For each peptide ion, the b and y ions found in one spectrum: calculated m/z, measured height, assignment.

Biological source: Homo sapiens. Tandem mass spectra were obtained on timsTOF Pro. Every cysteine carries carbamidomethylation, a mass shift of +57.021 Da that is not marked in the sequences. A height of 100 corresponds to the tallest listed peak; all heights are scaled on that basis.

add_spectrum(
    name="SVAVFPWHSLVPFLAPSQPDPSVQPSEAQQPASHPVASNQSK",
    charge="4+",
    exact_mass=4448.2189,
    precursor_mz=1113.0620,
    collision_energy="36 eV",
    peaks={
    367.196: (59, "y7^2"),
    504.282: (17, "b5"),
    563.278: (31, "y5"),
    601.334: (39, "b6"),
    660.859: (55, "b12^2"),
    734.393: (67, "b13^2"),
    790.935: (19, "b14^2"),
    826.453: (100, "b15^2"),
    830.437: (42, "y8"),
    918.496: (85, "b17^2"),
    982.525: (72, "b18^2"),
    1089.033: (54, "y21^2"),
    1124.589: (46, "b10"),
    1125.565: (41, "y11"),
    1137.559: (67, "y22^2"),
    1223.657: (47, "b11"),
    1243.599: (76, "y24^2"),
    1351.144: (50, "y26^2"),
    1399.671: (66, "y27^2"),
    1651.900: (21, "b15")
}
)

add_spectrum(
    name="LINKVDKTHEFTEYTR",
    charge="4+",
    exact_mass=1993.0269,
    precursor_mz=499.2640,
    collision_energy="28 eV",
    peaks={
    342.208: (6, "b6^2"),
    439.230: (41, "y3"),
    541.749: (53, "y8^2"),
    568.273: (100, "y4"),
    592.273: (38, "y9^2"),
    656.320: (37, "y10^2"),
    663.364: (69, "b11^2"),
    669.320: (62, "y5"),
    683.409: (41, "b6"),
    713.833: (50, "y11^2"),
    763.368: (51, "y12^2"),
    816.389: (31, "y6"),
    827.415: (65, "y13^2"),
    884.437: (52, "y14^2"),
    945.431: (39, "y7"),
    1082.490: (35, "y8"),
    1183.538: (32, "y9")
}
)

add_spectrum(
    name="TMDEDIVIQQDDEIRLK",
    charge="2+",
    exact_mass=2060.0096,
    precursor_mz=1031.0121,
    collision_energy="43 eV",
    peaks={
    348.122: (70, "b3"),
    416.298: (51, "y3"),
    477.165: (85, "b4"),
    592.192: (98, "b5"),
    705.276: (100, "b6"),
    773.452: (41, "y6"),
    804.344: (26, "b7"),
    888.479: (71, "y7"),
    917.428: (42, "b8"),
    1016.537: (54, "y8"),
    1144.596: (55, "y9"),
    1257.680: (50, "y10")
}
)

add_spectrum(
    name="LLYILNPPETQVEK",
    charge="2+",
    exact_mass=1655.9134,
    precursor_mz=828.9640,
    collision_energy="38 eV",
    peaks={
    227.175: (47, "b2"),
    276.155: (49, "y2"),
    375.224: (46, "y3"),
    390.239: (90, "b3"),
    503.282: (33, "y4"),
    503.323: (63, "b4"),
    604.330: (49, "y5"),
    616.407: (80, "b5"),
    730.450: (45, "b6"),
    733.373: (60, "y6"),
    830.425: (64, "y7"),
    927.478: (100, "y8"),
    1041.521: (70, "y9"),
    1154.605: (17, "y10"),
    1154.646: (25, "b10"),
    1267.689: (7, "y11"),
    1282.704: (15, "b11")
}
)

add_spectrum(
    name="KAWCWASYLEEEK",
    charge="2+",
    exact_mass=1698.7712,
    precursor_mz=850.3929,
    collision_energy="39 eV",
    peaks={
    405.198: (58, "y3"),
    534.241: (100, "y4"),
    546.249: (49, "b4"),
    647.325: (33, "y5"),
    732.329: (52, "b5"),
    803.366: (59, "b6"),
    897.420: (62, "y7"),
    968.457: (45, "y8"),
    1053.461: (75, "b8"),
    1154.536: (31, "y9"),
    1166.545: (49, "b9"),
    1314.567: (22, "y10")
}
)

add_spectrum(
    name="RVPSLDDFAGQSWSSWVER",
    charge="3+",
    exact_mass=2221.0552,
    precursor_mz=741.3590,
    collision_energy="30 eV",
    peaks={
    403.230: (100, "y3"),
    465.738: (70, "b8^2"),
    553.346: (73, "b5"),
    589.309: (48, "y4"),
    593.796: (49, "b11^2"),
    637.312: (57, "b12^2"),
    676.341: (51, "y5"),
    763.373: (38, "y6"),
    777.852: (46, "y13^2"),
    783.400: (54, "b7"),
    930.468: (66, "b8"),
    949.453: (46, "y7"),
    1036.485: (36, "y8"),
    1058.526: (56, "b10"),
    1186.585: (18, "b11"),
    1273.617: (41, "b12")
}
)

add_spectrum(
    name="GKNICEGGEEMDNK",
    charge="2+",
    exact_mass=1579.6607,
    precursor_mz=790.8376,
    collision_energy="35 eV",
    peaks={
    261.156: (90, "y2"),
    300.167: (61, "b3"),
    413.251: (60, "b4"),
    507.223: (87, "y4"),
    636.266: (54, "y5"),
    759.345: (60, "b7"),
    822.330: (100, "y7"),
    879.351: (76, "y8"),
    945.409: (70, "b9"),
    1074.452: (54, "b10"),
    1168.425: (64, "y10"),
    1205.493: (62, "b11")
}
)

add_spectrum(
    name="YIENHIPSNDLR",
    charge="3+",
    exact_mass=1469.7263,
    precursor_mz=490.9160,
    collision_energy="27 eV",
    peaks={
    288.203: (100, "y2"),
    329.153: (51, "b5^2"),
    351.182: (48, "y6^2"),
    517.273: (30, "y4"),
    520.240: (31, "b4"),
    604.305: (28, "y5"),
    654.339: (55, "y11^2"),
    657.299: (31, "b5"),
    701.358: (85, "y6"),
    770.383: (28, "b6"),
    814.442: (27, "y7"),
    951.501: (12, "y8")
}
)

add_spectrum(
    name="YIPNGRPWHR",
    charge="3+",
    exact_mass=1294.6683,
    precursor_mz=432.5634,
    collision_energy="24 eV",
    peaks={
    376.209: (39, "y5^2"),
    461.741: (78, "y7^2"),
    498.257: (59, "y3"),
    510.268: (100, "y8^2"),
    566.810: (51, "y9^2"),
    595.310: (72, "y4")
}
)

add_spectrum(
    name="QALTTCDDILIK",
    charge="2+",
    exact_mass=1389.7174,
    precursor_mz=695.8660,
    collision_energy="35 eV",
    peaks={
    313.187: (49, "b3"),
    373.281: (87, "y3"),
    486.365: (15, "y4"),
    515.282: (100, "b5"),
    716.419: (70, "y6"),
    876.450: (62, "y7"),
    977.497: (34, "y8"),
    1018.451: (43, "b9"),
    1078.545: (36, "y9"),
    1131.535: (81, "b10"),
    1191.629: (45, "y10"),
    1262.666: (32, "y11")
}
)

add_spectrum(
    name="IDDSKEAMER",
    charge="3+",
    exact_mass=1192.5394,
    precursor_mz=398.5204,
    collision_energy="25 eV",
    peaks={
    304.162: (53, "y2"),
    382.192: (100, "y6^2"),
    425.708: (83, "y7^2"),
    483.221: (65, "y8^2"),
    506.239: (62, "y4"),
    540.735: (85, "y9^2"),
    635.282: (67, "y5"),
    759.352: (59, "b7"),
    763.377: (35, "y6")
}
)

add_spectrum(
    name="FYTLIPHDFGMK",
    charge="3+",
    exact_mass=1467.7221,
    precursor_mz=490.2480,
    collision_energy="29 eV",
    peaks={
    335.175: (49, "y3"),
    367.668: (65, "y6^2"),
    416.195: (100, "y7^2"),
    472.737: (4, "y8^2"),
    482.243: (5, "y4"),
    579.802: (36, "y10^2"),
    597.270: (35, "y5"),
    734.329: (36, "y6"),
    735.408: (47, "b6"),
    831.382: (90, "y7"),
    944.466: (27, "y8")
}
)